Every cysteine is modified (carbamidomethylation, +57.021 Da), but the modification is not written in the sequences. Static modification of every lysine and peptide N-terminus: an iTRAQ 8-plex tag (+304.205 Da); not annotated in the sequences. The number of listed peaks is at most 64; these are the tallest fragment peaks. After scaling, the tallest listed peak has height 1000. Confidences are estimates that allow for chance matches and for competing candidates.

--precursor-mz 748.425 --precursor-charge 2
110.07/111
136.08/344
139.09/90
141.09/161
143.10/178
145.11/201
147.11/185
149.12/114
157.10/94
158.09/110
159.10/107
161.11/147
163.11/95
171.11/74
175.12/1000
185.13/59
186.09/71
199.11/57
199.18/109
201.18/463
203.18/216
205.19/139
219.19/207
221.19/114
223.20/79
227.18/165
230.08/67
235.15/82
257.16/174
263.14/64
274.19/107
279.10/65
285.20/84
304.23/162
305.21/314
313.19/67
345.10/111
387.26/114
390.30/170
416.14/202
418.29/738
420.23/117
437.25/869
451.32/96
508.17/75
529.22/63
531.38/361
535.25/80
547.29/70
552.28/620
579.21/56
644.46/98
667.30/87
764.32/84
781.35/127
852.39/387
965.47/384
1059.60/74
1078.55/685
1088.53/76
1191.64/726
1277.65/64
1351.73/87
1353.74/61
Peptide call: ILIANDDYVR
Match confidence: firm
Modifications: only the fixed ones
Molecular formula: C60[13C]7H110N17[15N]O20
Calculated monoisotopic mass: 1494.8349 Da
Explained intensity: 61%
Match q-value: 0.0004
Neutral mass: 1494.835 Da
Order not shown by the fragments: none
Annotated peaks: imm(Y) at 136.08 | y1-NH3 at 158.09 | y1 at 175.12 | internal-IA at 185.13 | internal-AN at 186.09 | internal-LI-CO at 199.18 | internal-LI at 227.18 | internal-ND at 230.08 | internal-YV-CO at 235.15 | y2-NH3 at 257.16 | internal-YV at 263.14 | y2 at 274.19 | internal-DY at 279.10 | internal-NDD at 345.10 | a1 at 390.30 | internal-ANDD at 416.14 | b1 at 418.29 | y3-NH3 at 420.23 | y3 at 437.25 | internal-NDDY at 508.17 | b2 at 531.38 | y4-NH3 at 535.25 | y4 at 552.28 | b3 at 644.46 | y5 at 667.30 | y6-NH3 at 764.32 | y6 at 781.35 | y7 at 852.39 | y8 at 965.47 | b7 at 1059.60 | y9 at 1078.55

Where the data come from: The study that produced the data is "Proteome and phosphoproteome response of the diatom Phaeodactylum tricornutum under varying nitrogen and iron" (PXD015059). In terms of species, the sample is from Phaeodactylum tricornutum. Sample conditions: material: cells. The peptides come from proteins digested with trypsin. The spectra were recorded on LTQ Orbitrap Velos.